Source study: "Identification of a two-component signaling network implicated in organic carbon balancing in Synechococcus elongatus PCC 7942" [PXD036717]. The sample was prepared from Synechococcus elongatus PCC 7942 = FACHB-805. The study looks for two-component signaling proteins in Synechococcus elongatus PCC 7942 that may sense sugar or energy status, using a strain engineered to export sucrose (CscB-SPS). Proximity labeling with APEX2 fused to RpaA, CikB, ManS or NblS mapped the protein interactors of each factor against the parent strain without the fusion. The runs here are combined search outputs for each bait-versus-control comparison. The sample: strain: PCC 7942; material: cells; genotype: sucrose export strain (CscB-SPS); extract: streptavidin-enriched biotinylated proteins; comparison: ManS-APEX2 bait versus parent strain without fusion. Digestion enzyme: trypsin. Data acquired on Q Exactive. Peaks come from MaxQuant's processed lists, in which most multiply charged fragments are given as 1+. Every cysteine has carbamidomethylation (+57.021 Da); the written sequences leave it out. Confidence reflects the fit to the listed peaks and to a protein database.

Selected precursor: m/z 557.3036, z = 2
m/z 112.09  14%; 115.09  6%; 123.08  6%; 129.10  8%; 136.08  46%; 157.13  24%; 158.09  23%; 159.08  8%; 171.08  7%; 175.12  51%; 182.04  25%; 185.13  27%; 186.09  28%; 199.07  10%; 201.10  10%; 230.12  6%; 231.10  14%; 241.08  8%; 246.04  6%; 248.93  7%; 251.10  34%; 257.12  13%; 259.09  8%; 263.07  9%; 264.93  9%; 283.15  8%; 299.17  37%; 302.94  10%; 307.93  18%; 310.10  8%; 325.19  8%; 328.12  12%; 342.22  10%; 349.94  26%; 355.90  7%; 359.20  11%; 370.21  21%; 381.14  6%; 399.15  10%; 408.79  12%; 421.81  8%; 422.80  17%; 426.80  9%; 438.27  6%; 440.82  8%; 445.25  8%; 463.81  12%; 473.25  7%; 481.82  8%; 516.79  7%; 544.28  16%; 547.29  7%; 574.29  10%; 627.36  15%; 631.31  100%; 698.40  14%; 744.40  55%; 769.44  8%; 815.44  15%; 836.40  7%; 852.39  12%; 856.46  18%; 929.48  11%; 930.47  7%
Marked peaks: 175.12: y1 +R, 359.20: y3 +PS, 473.25: y4 +N, 544.28: y5 +A, 631.31: y6 +S, 744.40: y7 +I, 815.44: y8 +A, 929.48: y9 +N, 185.13: b2 +LA, 299.17: b3 +N, 370.21: b4 +A, 158.09: y1-NH3, 157.13: a2, 342.22: a4, 257.12: int. ANA, 112.09: immonium R-NH3
Sequence: LANAISANPSR
How sure: 99%
Elemental formula: C46H80N16O16 | Monoisotopic mass: 1112.5938 Da | Mass error: -1.1 ppm | Share of listed intensity explained: 43% | Taxon: Synechococcus elongatus | Measured neutral mass: 1112.593 Da